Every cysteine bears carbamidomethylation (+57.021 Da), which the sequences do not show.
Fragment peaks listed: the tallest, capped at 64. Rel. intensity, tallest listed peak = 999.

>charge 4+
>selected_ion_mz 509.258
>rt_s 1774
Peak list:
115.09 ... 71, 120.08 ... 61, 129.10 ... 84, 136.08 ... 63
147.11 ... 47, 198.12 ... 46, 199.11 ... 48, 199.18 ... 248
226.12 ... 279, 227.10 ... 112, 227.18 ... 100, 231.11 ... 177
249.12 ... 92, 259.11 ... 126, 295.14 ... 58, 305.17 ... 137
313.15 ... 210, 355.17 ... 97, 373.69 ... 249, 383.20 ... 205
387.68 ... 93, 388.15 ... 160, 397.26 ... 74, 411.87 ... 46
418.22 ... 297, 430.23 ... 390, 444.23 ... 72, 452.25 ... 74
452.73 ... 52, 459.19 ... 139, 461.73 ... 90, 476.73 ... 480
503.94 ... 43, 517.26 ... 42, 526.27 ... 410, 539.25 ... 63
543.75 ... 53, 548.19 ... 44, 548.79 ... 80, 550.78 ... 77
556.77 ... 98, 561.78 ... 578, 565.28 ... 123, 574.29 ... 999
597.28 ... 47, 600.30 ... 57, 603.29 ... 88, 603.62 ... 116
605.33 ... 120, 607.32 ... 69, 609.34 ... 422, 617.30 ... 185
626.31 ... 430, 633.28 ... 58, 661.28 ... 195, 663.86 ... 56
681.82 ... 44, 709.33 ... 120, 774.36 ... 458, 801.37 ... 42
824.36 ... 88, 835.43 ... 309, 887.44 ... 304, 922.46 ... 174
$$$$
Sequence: LISHCYIPQSPEPDLHK, 99%
Modified residues: only the fixed ones; Monoisotopic mass: 2033.0040 Da; Backbone bonds with an ion: 8 of 16; Order not shown by the fragments: S3-Y6, P8-Q9, P11-E12, P13-D14, L15-H16
Identified fragments:
ion	m/z
y1-H2O	129.10
immonium Y	136.08
y1	147.11
int(PQ-CO)	198.12
int(PE-CO)	199.11
a2	199.18
int(PQ)	226.12
int(PE)	227.10
b2	227.18
int(PQS-H2O)	295.14
y5^2	305.17
int(PQS)	313.15
y10^3	383.20
b6^2	387.68
y3	397.26
y7^2	418.22
b7^2	444.23
y8-H2O^2	452.73
y8^2	461.73
y9-NH3^2	517.26
int(PQSPE)	539.25
int(SHCY)	548.19
y10-H2O^2	565.28
y10^2	574.29
b10^2	600.30
y15^3	603.29
y15^3 iso1	603.62
y5	609.34
b6	774.36
y7	835.43
b7	887.44
y8	922.46

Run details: Fragmented by HCD. No biological sample was used; the peptides were synthesised.